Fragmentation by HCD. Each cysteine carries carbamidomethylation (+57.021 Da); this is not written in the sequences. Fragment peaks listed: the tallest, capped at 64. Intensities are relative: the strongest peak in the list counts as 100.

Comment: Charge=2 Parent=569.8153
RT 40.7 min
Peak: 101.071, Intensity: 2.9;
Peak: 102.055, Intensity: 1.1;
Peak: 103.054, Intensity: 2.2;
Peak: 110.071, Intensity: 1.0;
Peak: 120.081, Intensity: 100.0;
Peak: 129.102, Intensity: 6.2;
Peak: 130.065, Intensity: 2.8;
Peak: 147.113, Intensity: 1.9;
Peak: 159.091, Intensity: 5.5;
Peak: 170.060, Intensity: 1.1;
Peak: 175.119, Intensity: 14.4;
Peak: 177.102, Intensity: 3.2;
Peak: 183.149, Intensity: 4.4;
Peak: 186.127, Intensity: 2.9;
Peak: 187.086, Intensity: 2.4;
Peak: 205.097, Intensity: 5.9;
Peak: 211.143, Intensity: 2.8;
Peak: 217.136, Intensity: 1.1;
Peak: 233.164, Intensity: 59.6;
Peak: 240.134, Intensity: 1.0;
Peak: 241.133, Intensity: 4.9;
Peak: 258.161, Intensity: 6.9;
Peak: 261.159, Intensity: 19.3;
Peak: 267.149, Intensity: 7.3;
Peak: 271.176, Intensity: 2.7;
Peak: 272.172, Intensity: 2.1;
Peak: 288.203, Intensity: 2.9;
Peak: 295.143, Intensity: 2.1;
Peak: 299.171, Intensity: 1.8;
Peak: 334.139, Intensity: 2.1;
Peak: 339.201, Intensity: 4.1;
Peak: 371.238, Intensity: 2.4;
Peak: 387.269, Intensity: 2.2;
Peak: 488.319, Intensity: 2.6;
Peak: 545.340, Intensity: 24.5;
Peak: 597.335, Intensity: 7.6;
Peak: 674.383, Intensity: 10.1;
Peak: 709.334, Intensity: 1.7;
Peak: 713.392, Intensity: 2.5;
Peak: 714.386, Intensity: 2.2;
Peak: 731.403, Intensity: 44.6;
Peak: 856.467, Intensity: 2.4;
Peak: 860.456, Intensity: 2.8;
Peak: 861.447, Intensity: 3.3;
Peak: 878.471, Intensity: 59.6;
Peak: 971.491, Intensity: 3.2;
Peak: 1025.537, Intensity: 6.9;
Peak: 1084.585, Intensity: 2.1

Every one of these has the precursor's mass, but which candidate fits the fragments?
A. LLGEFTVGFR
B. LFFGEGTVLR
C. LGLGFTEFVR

Answer: B

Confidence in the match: 0.99
Annotated peaks: 102.055 -> Imm-E, 120.081 -> Imm-F, 175.119 -> y(1), 177.102 -> FG-CO internal, 205.097 -> FG internal, 233.164 -> a(2), 261.159 -> b(2), 267.149 -> FF-CO internal, 271.176 -> y(2)-NH3, 288.203 -> y(2), 295.143 -> FF internal, 334.139 -> FGE internal, 387.269 -> y(3), 488.319 -> y(4), 545.340 -> y(5), 674.383 -> y(6), 713.392 -> y(7)-H2O, 731.403 -> y(7), 860.456 -> y(8)-H2O, 861.447 -> y(8)-NH3, 878.471 -> y(8), 1025.537 -> y(9)